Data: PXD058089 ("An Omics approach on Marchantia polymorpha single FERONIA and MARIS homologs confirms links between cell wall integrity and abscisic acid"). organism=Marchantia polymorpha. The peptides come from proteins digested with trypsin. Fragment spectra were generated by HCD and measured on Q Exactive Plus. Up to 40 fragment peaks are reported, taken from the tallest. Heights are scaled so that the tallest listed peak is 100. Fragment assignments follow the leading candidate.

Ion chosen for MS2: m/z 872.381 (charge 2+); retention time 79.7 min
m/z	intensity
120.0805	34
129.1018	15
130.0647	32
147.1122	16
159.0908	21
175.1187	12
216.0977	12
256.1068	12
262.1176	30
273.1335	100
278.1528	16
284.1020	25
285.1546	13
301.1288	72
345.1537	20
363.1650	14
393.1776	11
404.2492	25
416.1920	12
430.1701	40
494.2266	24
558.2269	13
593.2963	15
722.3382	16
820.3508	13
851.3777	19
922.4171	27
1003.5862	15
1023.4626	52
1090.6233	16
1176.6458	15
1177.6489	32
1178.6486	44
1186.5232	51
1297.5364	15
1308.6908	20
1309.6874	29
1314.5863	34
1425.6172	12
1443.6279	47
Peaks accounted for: 129.10: y1-H2O, 147.11: y1, 159.09: imm(W), 273.13: a2, 278.15: y2, 284.10: b2-NH3, 301.13: b2, 393.18: y3, 430.17: b3, 494.23: y4, 558.23: b4, 593.30: y5, 722.34: y6, 851.38: y7, 922.42: y8, 1023.46: y9, 1186.52: y10, 1314.59: y11, 1425.62: y12-H2O, 1443.63: y12
Leading candidate: NWEQYTAEEVTDMK
Estimated probability: 99%
PTMs: none | Elemental formula: C75H110N18O28S | Matched intensity: 60% | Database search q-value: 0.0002 | Taxon: Marchantia polymorpha | Precursor neutral mass: 1742.747 Da | Order taken from the database: N1-W2